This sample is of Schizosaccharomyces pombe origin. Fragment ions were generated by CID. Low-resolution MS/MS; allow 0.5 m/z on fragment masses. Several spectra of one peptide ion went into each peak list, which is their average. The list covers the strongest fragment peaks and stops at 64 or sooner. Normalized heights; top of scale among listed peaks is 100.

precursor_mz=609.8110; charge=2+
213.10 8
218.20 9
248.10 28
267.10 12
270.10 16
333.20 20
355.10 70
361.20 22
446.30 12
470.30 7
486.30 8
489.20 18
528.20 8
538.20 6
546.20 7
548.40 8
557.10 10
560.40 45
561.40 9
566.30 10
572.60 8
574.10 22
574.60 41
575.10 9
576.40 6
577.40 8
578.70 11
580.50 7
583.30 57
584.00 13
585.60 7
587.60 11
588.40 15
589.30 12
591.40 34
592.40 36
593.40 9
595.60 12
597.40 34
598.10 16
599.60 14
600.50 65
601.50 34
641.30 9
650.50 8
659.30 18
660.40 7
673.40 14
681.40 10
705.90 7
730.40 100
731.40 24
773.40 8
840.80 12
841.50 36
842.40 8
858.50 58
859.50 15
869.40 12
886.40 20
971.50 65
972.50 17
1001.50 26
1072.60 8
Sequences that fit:
#1 SC[Carbamidomethyl]IQGLNIDAK, 99%
PTMs: carbamidomethylation on C2; Theoretical neutral mass: 1217.6074 Da; Cleavages seen: 10 of 10; Protein: IMP-specific 5'-nucleotidase 1 (isn1, O14349); Protein positions: 272-282; Species: Schizosaccharomyces pombe; Order not fixed by the main ion series: none
Assigned peaks:
213.10 8 ?
218.20 9 y2+
248.10 28 b2+
267.10 12 ?
270.10 16 ?
333.20 20 y3+ or a3+
355.10 70 ?
361.20 22 b3+
446.30 12 y4+
470.30 7 ?
486.30 8 y9++
489.20 18 b4+
528.20 8 b5-H2O+
538.20 6 ?
546.20 7 b5+
548.40 8 ?
557.10 10 ?
560.40 45 y5+
561.40 9 y5+ 13C
566.30 10 y10++
572.60 8 ?
574.10 22 ?
574.60 41 ?
575.10 9 ?
576.40 6 ?
577.40 8 ?
578.70 11 ?
580.50 7 ?
583.30 57 ?
584.00 13 ?
585.60 7 ?
587.60 11 ?
588.40 15 ?
589.30 12 ?
591.40 34 ?
592.40 36 ?
593.40 9 ?
595.60 12 ?
597.40 34 ?
598.10 16 ?
599.60 14 ?
600.50 65 prec-H2O++
601.50 34 ?
641.30 9 b6-H2O+
650.50 8 ?
659.30 18 b6+
660.40 7 b6+ 13C
673.40 14 y6+
681.40 10 ?
705.90 7 ?
730.40 100 y7+
731.40 24 y7+ 13C
773.40 8 b7+
840.80 12 ?
841.50 36 y8-NH3+
842.40 8 y8-NH3+ 13C
858.50 58 y8+
859.50 15 y8+ 13C
869.40 12 b8-NH3+
886.40 20 b8+
971.50 65 y9+
972.50 17 y9+ 13C
1001.50 26 b9+
1072.60 8 b10+